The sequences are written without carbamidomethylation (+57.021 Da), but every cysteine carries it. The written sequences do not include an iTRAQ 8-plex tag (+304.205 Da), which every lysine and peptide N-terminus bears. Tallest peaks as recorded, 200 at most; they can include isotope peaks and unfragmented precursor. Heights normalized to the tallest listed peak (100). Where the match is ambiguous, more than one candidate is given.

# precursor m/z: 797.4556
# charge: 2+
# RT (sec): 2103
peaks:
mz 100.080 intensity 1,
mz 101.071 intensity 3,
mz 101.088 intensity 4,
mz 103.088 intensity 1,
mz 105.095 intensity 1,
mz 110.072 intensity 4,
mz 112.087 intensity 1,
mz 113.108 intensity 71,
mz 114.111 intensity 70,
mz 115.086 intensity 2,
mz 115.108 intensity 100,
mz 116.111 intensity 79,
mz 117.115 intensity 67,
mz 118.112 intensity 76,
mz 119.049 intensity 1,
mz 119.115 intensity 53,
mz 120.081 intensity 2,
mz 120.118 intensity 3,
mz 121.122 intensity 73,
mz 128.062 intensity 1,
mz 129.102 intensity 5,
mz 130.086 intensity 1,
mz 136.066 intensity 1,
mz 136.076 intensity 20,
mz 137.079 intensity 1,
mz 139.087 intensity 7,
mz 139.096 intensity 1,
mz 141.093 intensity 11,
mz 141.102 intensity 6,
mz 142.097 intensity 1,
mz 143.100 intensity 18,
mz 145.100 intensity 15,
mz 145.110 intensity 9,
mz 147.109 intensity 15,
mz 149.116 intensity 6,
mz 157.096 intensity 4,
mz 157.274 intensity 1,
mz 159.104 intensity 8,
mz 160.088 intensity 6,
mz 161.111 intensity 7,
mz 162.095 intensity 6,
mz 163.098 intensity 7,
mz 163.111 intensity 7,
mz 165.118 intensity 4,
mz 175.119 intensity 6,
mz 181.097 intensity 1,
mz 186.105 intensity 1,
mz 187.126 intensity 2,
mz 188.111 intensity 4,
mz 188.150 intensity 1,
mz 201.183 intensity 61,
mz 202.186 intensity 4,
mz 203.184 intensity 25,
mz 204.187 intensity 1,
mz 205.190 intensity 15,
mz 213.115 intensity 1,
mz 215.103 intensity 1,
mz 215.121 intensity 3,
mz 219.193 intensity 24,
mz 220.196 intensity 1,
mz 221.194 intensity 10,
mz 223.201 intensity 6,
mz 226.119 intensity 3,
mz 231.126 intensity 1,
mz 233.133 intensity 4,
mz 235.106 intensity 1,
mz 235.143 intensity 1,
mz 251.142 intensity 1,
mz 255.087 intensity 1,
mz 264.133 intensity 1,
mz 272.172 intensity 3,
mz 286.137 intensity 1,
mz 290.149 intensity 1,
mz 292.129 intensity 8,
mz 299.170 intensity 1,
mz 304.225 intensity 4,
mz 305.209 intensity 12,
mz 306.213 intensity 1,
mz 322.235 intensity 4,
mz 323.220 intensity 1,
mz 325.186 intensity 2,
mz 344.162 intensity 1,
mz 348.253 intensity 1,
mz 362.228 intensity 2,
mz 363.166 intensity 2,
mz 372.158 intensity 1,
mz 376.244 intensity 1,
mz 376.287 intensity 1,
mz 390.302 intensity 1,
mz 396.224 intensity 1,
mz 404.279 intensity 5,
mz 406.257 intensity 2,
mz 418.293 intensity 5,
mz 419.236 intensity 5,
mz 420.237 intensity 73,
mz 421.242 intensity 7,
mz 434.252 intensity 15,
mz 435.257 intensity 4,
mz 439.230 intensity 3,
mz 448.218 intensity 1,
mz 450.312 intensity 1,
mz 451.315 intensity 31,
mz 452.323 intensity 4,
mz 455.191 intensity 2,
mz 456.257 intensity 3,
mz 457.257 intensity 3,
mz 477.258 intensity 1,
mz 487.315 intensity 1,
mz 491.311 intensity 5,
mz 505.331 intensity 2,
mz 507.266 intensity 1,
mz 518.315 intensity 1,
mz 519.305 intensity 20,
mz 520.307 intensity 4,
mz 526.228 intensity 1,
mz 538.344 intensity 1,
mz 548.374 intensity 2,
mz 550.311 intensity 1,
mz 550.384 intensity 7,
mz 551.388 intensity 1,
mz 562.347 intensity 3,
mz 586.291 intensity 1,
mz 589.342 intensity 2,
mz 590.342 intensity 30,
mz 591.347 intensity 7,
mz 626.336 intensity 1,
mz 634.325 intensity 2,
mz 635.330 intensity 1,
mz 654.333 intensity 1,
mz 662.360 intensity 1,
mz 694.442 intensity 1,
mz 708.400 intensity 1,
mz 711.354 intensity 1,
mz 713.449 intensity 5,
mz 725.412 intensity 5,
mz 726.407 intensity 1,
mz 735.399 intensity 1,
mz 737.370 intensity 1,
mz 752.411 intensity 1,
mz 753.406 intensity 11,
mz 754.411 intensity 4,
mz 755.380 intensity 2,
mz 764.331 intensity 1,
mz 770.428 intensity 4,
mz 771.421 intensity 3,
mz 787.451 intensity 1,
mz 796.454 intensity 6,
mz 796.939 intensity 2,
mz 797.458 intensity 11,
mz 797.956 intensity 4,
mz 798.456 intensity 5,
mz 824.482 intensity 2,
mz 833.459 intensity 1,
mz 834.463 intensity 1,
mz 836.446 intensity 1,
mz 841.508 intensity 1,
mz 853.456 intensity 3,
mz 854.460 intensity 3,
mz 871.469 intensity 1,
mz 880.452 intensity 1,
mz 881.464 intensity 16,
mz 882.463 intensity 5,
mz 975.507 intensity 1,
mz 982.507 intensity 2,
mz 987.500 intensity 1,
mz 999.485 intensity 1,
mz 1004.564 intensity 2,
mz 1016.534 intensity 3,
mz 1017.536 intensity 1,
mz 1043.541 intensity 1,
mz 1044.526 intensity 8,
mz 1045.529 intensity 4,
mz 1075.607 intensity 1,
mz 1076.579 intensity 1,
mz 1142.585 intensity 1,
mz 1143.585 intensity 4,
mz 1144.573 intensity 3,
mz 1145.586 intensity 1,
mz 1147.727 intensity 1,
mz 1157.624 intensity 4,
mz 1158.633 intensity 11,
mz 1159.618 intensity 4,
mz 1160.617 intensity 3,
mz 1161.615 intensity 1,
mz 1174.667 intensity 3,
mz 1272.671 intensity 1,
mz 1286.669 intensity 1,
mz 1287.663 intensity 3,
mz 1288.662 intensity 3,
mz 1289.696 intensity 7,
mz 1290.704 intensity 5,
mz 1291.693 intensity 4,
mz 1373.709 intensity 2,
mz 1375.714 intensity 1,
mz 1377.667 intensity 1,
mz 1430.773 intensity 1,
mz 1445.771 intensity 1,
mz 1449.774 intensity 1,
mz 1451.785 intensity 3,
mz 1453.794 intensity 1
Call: DVAYQYVK
Assignment confidence: secure
Also possible: nothing close
Mods: only the fixed ones | Elemental formula: C60[13C]14H116N16[15N]2O20 | Theoretical neutral mass: 1592.9024 Da | Precursor error: -3.6 ppm | Share of listed intensity explained: 63% | Bonds covered: 7 of 7 | Protein match: Single-stranded DNA-binding protein, mitochondrial (SSBP1, Q04837)
Fragment matches: 451.315 -> y(1) | 550.384 -> y(2) | 713.449 -> y(3) | 841.508 -> y(4) | 1004.564 -> y(5) | 1075.607 -> y(6) | 1174.667 -> y(7) | 420.237 -> b(1) | 519.305 -> b(2) | 590.342 -> b(3) | 753.406 -> b(4) | 881.464 -> b(5) | 1044.526 -> b(6) | 1143.585 -> b(7) | 824.482 -> y(4)-NH3 | 735.399 -> b(4)-H2O | 491.311 -> a(2) | 562.347 -> a(3) | 725.412 -> a(4) | 1016.534 -> a(6) | 797.458 -> p++ | 363.166 -> internal AYQ | 455.191 -> internal YQY | 526.228 -> internal AYQY | 101.071 -> imm Q | 136.076 -> imm Y | 305.209 -> intact tag | 113.108 -> reporter ion | 114.111 -> reporter ion | 115.108 -> reporter ion | 116.111 -> reporter ion | 117.115 -> reporter ion | 118.112 -> reporter ion | 119.115 -> reporter ion | 120.118 -> reporter ion | 121.122 -> reporter ion | 137.079 -> imm Y M+1 | 306.213 -> intact tag M+1 | 421.242 -> b(1) M+1 | 452.323 -> y(1) M+1 | 520.307 -> b(2) M+1 | 551.388 -> y(2) M+1 | 591.347 -> b(3) M+1 | 754.411 -> b(4) M+1 | 797.956 -> p++ M+1 | 798.456 -> p++ M+2 | 882.463 -> b(5) M+1 | 1017.536 -> a(6) M+1 | 1045.529 -> b(6) M+1

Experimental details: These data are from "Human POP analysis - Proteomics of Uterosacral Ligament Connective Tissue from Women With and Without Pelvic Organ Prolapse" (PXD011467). Organism: Homo sapiens. Conditions of this sample: material: uterosacral ligament connective tissue. Proteins were proteolysed with trypsin. Spectrometer: Q Exactive.